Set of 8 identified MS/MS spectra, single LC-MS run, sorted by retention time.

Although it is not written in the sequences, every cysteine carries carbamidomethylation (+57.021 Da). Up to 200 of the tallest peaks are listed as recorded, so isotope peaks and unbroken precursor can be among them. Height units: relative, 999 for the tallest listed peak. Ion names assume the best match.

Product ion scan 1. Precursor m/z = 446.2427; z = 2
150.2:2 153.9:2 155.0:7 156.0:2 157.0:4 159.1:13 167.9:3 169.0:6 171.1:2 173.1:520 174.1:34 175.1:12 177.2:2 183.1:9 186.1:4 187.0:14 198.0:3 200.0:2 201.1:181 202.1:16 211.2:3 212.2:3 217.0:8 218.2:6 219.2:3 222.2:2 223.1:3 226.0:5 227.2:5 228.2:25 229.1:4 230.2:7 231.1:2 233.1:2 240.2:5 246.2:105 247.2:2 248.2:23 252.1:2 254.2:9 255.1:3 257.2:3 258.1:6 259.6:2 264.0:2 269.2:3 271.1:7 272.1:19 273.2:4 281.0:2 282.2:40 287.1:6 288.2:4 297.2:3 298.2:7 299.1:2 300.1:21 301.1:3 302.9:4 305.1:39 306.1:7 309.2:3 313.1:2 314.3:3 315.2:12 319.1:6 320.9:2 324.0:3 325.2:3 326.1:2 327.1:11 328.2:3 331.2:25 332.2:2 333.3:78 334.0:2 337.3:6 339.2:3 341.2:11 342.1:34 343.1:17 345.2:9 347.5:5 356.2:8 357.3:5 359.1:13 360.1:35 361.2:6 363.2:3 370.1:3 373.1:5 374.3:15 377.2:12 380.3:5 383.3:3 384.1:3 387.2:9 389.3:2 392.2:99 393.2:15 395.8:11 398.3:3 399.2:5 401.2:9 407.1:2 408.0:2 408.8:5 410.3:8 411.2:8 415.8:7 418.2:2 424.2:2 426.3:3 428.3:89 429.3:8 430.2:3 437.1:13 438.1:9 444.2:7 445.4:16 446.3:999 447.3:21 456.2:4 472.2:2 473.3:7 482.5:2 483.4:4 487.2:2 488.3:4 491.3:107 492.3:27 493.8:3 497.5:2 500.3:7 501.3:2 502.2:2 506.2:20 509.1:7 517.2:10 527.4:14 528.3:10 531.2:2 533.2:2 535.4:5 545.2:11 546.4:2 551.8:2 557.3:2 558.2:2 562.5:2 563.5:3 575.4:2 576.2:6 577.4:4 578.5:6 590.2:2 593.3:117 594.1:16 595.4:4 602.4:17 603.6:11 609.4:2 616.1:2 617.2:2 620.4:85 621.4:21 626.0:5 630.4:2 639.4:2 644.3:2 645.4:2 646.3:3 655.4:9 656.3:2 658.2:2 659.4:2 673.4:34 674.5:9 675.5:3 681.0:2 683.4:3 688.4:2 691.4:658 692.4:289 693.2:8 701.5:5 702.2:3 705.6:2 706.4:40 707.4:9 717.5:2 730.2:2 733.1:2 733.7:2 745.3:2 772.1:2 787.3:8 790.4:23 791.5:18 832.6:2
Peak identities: 248.2 y2 | 305.1 y3 | 392.2 y4 | 491.3 y5 | 246.2 y5²⁺ | 620.4 y6 | 691.4 y7 | 790.4 y8 | 201.1 b2 | 272.1 b3 | 374.3 y4-H2O | 602.4 y6-H2O | 673.4 y7-H2O | 173.1 a2 | 393.2 y4+i | 492.3 y5+i | 621.4 y6+i | 674.5 y7-H2O+i | 692.4 y7+i
Likeliest peptide: TVAEVSGTK, 0.99
Matched intensity: 49% | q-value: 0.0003 | Measured neutral mass: 890.471 Da | Order taken from the database: T8-K9

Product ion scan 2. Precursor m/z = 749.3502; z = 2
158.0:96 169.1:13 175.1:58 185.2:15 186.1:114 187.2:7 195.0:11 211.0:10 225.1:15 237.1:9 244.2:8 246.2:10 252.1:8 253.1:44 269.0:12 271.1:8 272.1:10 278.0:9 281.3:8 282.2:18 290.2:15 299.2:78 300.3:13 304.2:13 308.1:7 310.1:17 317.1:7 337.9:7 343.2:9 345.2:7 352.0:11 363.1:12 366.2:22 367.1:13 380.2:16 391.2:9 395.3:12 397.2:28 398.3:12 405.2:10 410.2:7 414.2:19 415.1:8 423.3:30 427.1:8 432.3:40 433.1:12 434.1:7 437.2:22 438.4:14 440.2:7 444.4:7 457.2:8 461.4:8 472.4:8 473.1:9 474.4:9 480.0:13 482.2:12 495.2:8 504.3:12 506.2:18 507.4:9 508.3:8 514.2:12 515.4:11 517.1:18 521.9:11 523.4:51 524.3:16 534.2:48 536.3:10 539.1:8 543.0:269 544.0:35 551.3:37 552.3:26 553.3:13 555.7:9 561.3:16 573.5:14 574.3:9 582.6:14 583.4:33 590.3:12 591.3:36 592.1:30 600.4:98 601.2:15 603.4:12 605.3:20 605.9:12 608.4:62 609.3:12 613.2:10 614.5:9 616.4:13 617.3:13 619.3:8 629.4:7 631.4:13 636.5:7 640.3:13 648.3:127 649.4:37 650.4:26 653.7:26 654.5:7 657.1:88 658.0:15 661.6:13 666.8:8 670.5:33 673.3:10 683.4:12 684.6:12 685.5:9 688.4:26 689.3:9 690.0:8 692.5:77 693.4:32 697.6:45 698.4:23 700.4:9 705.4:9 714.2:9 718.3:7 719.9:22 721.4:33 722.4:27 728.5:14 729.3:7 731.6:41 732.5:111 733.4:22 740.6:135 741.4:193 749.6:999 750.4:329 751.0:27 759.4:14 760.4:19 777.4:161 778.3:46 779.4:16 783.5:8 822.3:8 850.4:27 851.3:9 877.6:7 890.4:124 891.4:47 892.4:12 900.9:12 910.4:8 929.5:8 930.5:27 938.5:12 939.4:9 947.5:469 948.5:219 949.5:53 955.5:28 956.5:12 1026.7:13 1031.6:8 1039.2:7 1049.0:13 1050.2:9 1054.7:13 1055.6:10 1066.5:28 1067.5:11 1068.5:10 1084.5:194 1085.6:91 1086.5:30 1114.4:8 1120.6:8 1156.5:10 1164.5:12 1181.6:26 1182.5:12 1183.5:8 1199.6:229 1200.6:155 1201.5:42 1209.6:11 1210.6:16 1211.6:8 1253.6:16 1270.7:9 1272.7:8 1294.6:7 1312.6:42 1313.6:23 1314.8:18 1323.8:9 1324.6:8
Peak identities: 175.1 y1 | 304.2 y2 | 432.3 y3 | 561.3 y4 | 648.3 y5 | 777.4 y6 | 890.4 y7 | 947.5 y8 | 1084.5 y9 | 543.0 y9²⁺ | 1199.6 y10 | 600.4 y10²⁺ | 1312.6 y11 | 657.1 y11²⁺ | 692.5 y12²⁺ | 186.1 b2 | 299.2 b3 | 551.3 b5 | 608.4 b6 | 721.4 b7 | 850.4 b8 | 759.4 y6-H2O | 1181.6 y10-H2O | 169.1 b2-NH3 | 282.2 b3-NH3 | 397.2 b4-NH3 | 590.3 b6-H2O | 523.4 a5 | 158.0 a2 or y1-NH3 | 740.6 parent-H2O²⁺ | 433.1 y3+i | 609.3 b6+i | 649.4 y5+i | 778.3 y6+i | 851.3 b8+i | 891.4 y7+i | 948.5 y8+i | 1085.6 y9+i | 1182.5 y10-H2O+i | 1200.6 y10+i | 1313.6 y11+i
Likeliest peptide: NAIDHGIESEQER, 0.99
Matched intensity: 47% | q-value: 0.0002 | Measured neutral mass: 1496.686 Da | Order taken from the database: none

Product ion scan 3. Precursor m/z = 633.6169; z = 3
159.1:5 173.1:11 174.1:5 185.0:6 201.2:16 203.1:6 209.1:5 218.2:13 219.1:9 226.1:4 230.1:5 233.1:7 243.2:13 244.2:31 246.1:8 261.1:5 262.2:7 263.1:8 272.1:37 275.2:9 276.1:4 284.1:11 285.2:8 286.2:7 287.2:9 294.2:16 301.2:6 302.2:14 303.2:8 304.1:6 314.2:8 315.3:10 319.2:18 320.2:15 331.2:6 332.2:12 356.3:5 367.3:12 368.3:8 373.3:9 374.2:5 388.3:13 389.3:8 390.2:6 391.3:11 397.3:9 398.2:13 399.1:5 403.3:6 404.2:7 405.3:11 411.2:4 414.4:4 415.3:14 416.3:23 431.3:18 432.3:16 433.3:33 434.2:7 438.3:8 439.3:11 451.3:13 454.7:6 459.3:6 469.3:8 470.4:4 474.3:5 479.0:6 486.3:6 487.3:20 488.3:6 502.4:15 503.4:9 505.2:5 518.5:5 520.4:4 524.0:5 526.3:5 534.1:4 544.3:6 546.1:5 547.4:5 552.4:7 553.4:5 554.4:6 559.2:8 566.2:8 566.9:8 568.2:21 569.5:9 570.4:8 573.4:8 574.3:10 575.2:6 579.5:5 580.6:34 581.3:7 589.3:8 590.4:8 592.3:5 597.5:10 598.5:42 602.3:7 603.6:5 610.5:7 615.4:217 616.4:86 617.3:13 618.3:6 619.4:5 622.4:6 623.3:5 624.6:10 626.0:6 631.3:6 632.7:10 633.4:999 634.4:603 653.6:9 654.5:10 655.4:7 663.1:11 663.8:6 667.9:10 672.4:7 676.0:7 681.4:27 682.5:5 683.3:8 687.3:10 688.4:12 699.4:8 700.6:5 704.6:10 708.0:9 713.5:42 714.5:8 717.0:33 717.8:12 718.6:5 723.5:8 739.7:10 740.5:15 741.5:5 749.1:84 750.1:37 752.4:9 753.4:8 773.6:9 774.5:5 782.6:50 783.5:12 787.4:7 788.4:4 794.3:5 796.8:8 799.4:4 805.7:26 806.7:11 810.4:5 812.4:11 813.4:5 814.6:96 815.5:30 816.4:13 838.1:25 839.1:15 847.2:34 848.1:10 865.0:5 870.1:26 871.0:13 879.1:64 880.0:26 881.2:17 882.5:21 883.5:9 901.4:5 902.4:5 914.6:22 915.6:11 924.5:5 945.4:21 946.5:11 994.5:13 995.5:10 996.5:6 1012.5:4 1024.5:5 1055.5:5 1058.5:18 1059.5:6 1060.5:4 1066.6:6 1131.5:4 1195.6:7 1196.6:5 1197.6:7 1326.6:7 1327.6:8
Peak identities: 294.2 y2 | 431.3 y3 | 945.4 y8 | 1058.5 y9 | 1195.6 y10 | 598.5 y10²⁺ | 713.5 y12²⁺ | 749.1 y13²⁺ | 814.6 y14²⁺ | 879.1 y15²⁺ | 914.6 y16²⁺ | 272.1 b3 | 403.3 b4 | 1326.6 b12 | 870.1 y15-H2O²⁺ | 244.2 a3 | 946.5 y8+i | 1059.5 y9+i | 1196.6 y10+i
Likeliest peptide: AAEMATEHLEENAAHM[Oxidation]K, 0.99
Matched intensity: 13% | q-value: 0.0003 | Measured neutral mass: 1897.829 Da | Order taken from the database: T6-E7, E10-N12, M16-K17

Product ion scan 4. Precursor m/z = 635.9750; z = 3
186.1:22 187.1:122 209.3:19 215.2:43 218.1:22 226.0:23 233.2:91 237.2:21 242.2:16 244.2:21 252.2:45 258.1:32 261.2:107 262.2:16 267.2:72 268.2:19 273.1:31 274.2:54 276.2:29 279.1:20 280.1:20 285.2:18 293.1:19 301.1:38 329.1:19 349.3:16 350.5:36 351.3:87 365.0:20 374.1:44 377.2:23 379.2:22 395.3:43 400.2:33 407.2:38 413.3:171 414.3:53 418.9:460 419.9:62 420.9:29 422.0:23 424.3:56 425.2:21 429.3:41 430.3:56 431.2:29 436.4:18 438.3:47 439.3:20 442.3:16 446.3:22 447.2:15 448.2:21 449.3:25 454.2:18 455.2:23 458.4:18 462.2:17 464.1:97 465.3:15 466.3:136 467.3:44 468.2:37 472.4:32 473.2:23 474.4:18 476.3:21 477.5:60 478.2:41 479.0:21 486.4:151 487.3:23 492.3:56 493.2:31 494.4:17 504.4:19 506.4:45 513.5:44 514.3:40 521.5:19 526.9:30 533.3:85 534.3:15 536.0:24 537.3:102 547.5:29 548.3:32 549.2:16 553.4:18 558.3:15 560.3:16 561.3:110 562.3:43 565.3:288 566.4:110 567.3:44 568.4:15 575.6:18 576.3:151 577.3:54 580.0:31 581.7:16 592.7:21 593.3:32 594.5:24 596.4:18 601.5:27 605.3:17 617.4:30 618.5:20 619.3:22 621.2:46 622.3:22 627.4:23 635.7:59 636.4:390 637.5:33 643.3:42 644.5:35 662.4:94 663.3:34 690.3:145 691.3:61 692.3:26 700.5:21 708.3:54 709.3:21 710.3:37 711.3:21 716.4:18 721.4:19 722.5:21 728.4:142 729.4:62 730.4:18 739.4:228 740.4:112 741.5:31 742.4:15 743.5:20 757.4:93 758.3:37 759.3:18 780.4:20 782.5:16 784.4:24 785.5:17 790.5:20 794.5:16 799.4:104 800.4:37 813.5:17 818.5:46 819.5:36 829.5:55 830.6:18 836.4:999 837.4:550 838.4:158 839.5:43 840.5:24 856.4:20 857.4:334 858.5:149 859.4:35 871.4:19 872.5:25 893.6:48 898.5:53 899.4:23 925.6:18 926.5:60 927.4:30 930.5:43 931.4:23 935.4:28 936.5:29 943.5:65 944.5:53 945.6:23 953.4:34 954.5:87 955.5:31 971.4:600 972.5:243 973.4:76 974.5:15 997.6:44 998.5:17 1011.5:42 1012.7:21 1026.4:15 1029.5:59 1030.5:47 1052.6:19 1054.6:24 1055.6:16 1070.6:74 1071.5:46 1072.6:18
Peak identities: 276.2 y2 | 413.3 y3 | 576.3 y4 | 739.4 y5 | 836.4 y6 | 418.9 y6²⁺ | 215.2 b2 | 466.3 b4 | 565.3 b5 | 728.4 b6 | 857.4 b7 | 971.4 b8 | 486.4 b8²⁺ | 1070.6 b9 | 662.4 y10-H2O²⁺ | 954.5 b8-NH3 | 187.1 a2 | 414.3 y3+i | 467.3 b4+i | 566.4 b5+i | 577.3 y4+i | 729.4 b6+i | 740.4 y5+i | 837.4 y6+i | 858.5 b7+i | 955.5 b8-NH3+i | 972.5 b8+i | 1071.5 b9+i
Likeliest peptide: TLNHVYENVPYYHEK, 0.99
Matched intensity: 47% | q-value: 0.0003 | Measured neutral mass: 1904.903 Da | Order taken from the database: T1-L2, N3-H4, E14-K15

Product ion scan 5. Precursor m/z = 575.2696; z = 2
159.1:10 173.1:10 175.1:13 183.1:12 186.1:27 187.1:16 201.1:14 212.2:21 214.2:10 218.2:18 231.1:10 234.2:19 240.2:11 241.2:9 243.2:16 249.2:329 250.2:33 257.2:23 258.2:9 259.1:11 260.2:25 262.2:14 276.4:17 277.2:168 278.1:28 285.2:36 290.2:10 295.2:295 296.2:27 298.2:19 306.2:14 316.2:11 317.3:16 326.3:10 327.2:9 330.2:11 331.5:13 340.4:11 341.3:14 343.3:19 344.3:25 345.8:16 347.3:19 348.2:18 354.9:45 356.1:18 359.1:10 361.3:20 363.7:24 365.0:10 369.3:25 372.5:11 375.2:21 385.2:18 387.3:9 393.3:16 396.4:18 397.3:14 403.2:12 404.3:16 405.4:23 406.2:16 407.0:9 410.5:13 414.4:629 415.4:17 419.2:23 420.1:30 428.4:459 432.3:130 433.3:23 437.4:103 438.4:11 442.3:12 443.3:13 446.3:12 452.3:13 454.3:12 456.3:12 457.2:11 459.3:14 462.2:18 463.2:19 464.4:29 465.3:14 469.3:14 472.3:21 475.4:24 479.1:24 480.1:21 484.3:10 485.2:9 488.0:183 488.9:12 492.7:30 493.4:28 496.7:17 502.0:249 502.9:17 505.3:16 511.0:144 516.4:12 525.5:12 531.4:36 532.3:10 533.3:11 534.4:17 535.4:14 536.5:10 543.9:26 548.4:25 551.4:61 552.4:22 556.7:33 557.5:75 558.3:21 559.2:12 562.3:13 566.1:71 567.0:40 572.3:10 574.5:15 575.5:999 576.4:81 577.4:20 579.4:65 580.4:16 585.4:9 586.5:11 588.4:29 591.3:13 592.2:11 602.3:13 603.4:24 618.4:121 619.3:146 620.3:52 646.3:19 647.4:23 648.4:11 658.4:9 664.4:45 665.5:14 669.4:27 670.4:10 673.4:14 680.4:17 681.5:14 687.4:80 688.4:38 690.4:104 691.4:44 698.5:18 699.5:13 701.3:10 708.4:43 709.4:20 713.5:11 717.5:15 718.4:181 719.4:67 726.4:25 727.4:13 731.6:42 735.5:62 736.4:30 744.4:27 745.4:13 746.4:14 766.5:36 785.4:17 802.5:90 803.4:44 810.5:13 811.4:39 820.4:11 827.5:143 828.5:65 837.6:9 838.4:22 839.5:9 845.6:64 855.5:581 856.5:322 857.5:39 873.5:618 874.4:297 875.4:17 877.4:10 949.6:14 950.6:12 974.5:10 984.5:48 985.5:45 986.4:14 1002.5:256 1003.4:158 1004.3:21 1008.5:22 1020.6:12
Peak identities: 295.2 y2 | 432.3 y3 | 687.4 y5 | 802.5 y6 | 873.5 y7 | 437.4 y7²⁺ | 1002.5 y8 | 277.2 b2 | 463.2 b4 | 619.3 b5 | 718.4 b6 | 855.5 b7 | 669.4 y5-H2O | 602.3 b5-NH3 | 838.4 b7-NH3 | 249.2 a2 | 690.4 a6 | 827.5 a7 | 428.4 b7²⁺ or y7-H2O²⁺ | 502.0 y8²⁺ or b8²⁺ | 433.3 y3+i | 620.3 b5+i | 670.4 y5-H2O+i | 688.4 y5+i | 719.4 b6+i | 803.4 y6+i | 839.5 b7-NH3+i | 856.5 b7+i | 874.4 y7+i | 1003.4 y8+i
Likeliest peptide: FEADRVHFE, 0.99
Matched intensity: 48% | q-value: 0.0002 | Measured neutral mass: 1148.525 Da | Order taken from the database: F8-E9

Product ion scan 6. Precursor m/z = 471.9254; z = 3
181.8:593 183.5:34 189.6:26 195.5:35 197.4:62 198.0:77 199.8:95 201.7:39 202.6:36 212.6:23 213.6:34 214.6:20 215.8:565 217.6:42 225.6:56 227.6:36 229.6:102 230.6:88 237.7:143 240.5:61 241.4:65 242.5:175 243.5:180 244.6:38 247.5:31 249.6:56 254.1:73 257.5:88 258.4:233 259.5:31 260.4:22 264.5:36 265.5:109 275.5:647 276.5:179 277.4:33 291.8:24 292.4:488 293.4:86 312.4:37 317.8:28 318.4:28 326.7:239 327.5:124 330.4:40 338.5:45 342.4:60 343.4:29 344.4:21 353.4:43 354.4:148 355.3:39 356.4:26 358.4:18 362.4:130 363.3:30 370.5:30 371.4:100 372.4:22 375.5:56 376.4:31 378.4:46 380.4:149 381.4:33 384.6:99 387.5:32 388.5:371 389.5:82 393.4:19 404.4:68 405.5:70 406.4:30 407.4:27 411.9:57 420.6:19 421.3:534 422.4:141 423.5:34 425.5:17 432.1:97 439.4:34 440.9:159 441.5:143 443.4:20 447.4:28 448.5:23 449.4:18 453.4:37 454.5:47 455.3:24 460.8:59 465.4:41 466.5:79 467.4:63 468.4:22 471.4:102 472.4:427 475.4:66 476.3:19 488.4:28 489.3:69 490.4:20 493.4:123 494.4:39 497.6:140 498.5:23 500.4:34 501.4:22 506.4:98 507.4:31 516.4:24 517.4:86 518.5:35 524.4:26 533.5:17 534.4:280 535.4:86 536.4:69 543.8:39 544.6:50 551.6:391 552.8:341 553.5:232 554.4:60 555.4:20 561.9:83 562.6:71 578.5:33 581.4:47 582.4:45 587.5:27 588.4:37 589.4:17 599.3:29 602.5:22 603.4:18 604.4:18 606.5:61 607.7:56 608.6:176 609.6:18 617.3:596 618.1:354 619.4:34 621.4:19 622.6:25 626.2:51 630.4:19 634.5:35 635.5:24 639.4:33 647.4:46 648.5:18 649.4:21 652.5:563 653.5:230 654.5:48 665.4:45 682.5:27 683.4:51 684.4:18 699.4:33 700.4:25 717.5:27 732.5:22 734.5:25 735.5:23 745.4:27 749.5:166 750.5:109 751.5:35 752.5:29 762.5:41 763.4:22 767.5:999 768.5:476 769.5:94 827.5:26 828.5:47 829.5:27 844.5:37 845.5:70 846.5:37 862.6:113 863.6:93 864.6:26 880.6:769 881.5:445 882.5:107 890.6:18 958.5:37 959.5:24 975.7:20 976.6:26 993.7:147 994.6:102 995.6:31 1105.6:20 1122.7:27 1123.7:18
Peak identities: 275.5 y2 | 388.5 y3 | 551.6 y4 | 652.5 y5 | 767.5 y6 | 384.6 y6²⁺ | 880.6 y7 | 440.9 y7²⁺ | 993.7 y8 | 497.6 y8²⁺ | 292.4 b2 | 421.3 b3 | 534.4 b4 | 647.4 b5 | 762.5 b6 | 371.4 y3-NH3 | 517.4 b4-NH3 | 506.4 a4 | 372.4 y3-NH3+i | 389.5 y3+i | 422.4 b3+i | 518.5 b4-NH3+i | 535.4 b4+i | 648.5 b5+i | 653.5 y5+i | 763.4 b6+i | 768.5 y6+i | 881.5 y7+i | 994.6 y8+i
Likeliest peptide: YQEILDTYIKK, 0.99
Matched intensity: 40% | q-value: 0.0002 | Measured neutral mass: 1412.754 Da | Order taken from the database: Y1-Q2

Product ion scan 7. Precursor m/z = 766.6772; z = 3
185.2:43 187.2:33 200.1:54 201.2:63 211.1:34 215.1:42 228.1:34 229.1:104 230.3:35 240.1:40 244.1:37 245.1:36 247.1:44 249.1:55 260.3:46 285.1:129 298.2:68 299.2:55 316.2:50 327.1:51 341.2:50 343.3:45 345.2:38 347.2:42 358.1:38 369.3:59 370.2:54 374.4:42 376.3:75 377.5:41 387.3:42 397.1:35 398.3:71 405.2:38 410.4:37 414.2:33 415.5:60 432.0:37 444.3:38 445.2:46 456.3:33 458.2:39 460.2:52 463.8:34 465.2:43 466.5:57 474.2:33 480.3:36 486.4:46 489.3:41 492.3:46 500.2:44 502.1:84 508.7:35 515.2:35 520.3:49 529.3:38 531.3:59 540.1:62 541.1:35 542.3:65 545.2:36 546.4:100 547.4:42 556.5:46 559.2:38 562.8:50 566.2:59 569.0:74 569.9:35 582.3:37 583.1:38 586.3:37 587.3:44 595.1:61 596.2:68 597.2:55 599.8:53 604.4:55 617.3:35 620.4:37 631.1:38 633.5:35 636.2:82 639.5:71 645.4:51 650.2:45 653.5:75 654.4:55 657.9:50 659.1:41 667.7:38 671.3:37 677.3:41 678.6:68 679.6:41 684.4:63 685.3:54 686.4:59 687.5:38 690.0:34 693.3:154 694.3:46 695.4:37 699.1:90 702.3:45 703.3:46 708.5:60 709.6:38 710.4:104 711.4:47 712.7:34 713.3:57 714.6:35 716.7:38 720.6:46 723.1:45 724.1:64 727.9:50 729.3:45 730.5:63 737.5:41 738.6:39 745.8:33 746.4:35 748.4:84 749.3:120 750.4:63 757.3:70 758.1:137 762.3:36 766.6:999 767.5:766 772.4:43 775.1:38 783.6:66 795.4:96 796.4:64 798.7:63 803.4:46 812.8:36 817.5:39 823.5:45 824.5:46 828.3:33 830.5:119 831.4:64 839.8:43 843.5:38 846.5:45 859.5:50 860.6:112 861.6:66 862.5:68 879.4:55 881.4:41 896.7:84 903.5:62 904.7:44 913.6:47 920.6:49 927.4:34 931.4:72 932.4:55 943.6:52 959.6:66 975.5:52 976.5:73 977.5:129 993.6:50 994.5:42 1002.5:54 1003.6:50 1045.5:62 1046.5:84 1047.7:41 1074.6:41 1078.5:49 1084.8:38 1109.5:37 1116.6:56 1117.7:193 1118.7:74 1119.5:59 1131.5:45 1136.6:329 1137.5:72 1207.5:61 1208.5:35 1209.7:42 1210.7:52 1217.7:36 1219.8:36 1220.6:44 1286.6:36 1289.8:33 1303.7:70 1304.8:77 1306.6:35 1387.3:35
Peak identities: 546.4 y5 | 693.3 y6 | 830.5 y7 | 931.4 y8 | 1078.5 y9 | 1306.6 y11 | 710.4 y12²⁺ | 775.1 y13²⁺ | 896.7 y15²⁺ | 247.1 b2 | 879.4 b7 | 1220.6 b10 | 285.1 y3-H2O | 229.1 b2-H2O | 547.4 y5+i | 694.3 y6+i | 831.4 y7+i | 932.4 y8+i
Likeliest peptide: MDEMDKEIVEFTHFNEAGR, 0.99
Matched intensity: 11% | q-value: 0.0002 | Measured neutral mass: 2297.010 Da | Order taken from the database: M1-D2, E3-M4, D5-K6, V9-E10, N15-R19

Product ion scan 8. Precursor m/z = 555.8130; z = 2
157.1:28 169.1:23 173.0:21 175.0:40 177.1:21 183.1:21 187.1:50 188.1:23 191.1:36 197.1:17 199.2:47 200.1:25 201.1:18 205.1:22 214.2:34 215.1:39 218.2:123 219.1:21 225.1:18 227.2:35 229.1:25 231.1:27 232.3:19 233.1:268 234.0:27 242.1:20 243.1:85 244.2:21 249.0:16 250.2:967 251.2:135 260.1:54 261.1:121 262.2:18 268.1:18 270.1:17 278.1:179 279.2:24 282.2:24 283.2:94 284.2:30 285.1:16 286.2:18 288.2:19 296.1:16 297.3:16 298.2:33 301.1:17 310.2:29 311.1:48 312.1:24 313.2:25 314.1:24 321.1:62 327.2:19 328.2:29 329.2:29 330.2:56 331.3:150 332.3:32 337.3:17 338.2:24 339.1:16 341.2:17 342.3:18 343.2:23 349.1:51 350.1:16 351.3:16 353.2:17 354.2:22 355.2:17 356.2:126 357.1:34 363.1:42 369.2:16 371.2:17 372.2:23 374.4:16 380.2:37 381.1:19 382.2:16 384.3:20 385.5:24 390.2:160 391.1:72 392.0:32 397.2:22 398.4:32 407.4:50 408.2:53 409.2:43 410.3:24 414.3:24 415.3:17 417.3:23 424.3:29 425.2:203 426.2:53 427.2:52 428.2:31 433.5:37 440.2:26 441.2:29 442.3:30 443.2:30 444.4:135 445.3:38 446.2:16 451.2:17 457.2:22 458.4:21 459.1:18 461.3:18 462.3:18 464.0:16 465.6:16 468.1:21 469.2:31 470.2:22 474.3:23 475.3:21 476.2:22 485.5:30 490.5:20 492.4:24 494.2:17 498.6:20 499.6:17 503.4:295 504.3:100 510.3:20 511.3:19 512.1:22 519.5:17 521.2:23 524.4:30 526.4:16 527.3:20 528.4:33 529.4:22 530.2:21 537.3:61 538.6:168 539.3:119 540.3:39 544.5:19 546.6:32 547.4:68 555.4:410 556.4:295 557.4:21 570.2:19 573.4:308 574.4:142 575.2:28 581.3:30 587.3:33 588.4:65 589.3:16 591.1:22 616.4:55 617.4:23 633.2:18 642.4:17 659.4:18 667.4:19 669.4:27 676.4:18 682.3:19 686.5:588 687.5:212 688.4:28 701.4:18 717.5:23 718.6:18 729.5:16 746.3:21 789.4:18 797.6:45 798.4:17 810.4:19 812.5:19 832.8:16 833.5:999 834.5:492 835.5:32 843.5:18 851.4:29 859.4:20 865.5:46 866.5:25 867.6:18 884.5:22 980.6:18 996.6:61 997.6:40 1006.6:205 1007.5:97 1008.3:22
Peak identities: 218.2 y2 | 331.3 y3 | 444.4 y4 | 573.4 y5 | 686.5 y6 | 833.5 y7 | 996.6 y8 | 278.1 b2 | 425.2 b3 | 260.1 b2-H2O | 261.1 b2-NH3 | 408.2 b3-NH3 | 250.2 a2 | 426.2 b3+i | 445.3 y4+i | 574.4 y5+i | 687.5 y6+i | 834.5 y7+i | 997.6 y8+i
Likeliest peptide: NYFIELLAK, 0.99
Matched intensity: 42% | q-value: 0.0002 | Measured neutral mass: 1109.611 Da | Order taken from the database: A8-K9

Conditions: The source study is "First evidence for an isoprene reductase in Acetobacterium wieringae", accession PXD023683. Conditions of this sample: organism: enrichment culture (Acetobacterium wieringae and Comamonas sp.); material: cells; medium: H2/bicarbonate minimal medium; treatment: isoprene; time: 10 days. Proteolytic enzyme: trypsin. Acquired on Orbitrap Fusion Lumos with HCD. MS2 resolution: low (0.5 m/z tolerance).